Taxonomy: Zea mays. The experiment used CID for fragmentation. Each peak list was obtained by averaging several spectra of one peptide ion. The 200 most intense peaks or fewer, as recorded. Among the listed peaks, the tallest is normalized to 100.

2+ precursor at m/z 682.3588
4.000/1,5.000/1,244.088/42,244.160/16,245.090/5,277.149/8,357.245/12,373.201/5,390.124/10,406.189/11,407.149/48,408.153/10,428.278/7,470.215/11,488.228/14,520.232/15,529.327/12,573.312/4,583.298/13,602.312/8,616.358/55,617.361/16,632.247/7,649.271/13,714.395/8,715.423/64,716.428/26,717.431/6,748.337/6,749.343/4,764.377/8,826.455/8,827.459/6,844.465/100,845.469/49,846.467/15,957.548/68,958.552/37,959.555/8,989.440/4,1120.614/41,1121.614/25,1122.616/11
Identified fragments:
y8	844.465
y9	957.548
y7	715.423
y6	616.358
y8 iso1	845.469
b3	407.149
b2	244.088
y10	1120.614
y9 iso1	958.552
y7 iso1	716.428
y10 iso1	1121.614
y2	244.160
y6 iso1	617.361
y8 iso2	846.467
b4	520.232
b5	649.271
y5	529.327
y3	357.245
y10 iso2	1122.616
internal-YLE	406.189
b3-NH3	390.124
b3 iso1	408.153
y8-H2O	826.455
y9 iso2	959.555
internal-YL	277.149
y4	428.278
b5-NH3	632.247
y7 iso2	717.431
b6	748.337
y8-H2O iso1	827.459
b2 iso1	245.090
internal-STAL	373.201
b6 iso1	749.343
b9-H2O	989.440
Suggested sequence: DQYLEVSTALPK
Confidence: 0.99
Could also be: none found
Mods: none
Molecular formula: C61H98N14O21
Bonds covered: 9 of 11